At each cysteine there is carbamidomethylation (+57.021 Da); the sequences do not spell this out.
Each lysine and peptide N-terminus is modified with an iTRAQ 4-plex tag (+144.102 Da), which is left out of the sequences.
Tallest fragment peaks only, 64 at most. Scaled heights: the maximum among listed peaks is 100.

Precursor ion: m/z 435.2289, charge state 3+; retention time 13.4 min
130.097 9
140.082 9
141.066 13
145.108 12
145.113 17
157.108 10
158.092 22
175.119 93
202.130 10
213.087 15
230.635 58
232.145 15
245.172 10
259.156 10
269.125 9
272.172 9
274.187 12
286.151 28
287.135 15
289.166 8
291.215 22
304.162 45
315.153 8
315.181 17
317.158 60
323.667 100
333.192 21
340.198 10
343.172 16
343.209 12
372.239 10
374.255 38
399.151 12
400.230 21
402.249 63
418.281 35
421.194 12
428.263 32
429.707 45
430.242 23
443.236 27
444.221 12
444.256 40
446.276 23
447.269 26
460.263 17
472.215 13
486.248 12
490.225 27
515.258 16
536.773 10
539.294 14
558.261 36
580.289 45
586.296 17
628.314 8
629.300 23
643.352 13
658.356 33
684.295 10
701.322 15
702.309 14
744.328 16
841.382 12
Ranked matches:
* STLPDADRER (0.99)
Elemental formula: C50[13C]3H90N17[15N]O20 | Calculated monoisotopic mass: 1302.6650 Da | Precursor mass error: -0.1 ppm | Protein match: Alpha-actinin-4 (ACTN4, O43707) | Organism: Homo sapiens | Precursor neutral mass: 1302.665 Da
Annotated peaks: y5²⁺ = 323.67 | y1 = 175.12 | y3²⁺ = 230.64 | y2 = 304.16 | y7²⁺ = 429.71 | y4-NH3 = 558.26 | a3 = 418.28 | b5 = 658.36 | b3-H2O = 428.26 | y2-H2O = 286.15 | y3-NH3 = 443.24 | y5-NH3 = 629.30 | b3 = 446.28 | y1-NH3 = 158.09 | b2 = 333.19 | b2-H2O = 315.18 | y3 = 460.26 | internal ADR = 343.17 | y6-NH3 = 744.33 | internal PD = 213.09 | y2-NH3 = 287.14 | internal ADRE = 472.22 | y8²⁺ = 486.25 | y7-NH3 = 841.38 | internal PDAD = 399.15 | cleaved tag = 145.11 | y7-NH3²⁺ = 421.19 | y1-H2O = 157.11 | y9²⁺ = 536.77 | internal PDADRE = 684.30 | y5-NH3²⁺ = 315.15 | y5-H2O = 628.31

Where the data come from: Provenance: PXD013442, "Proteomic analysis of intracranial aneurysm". Taxon: Homo sapiens. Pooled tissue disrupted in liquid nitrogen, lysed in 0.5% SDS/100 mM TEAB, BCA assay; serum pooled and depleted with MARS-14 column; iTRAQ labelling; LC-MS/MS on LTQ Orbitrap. The sample: material: brain vessel tissue; groups in itraq mix: control and three intracranial aneurysm subgroups (pooled). The sample was digested using trypsin. The measurements used LTQ Orbitrap as the mass spectrometer and HCD for fragmentation.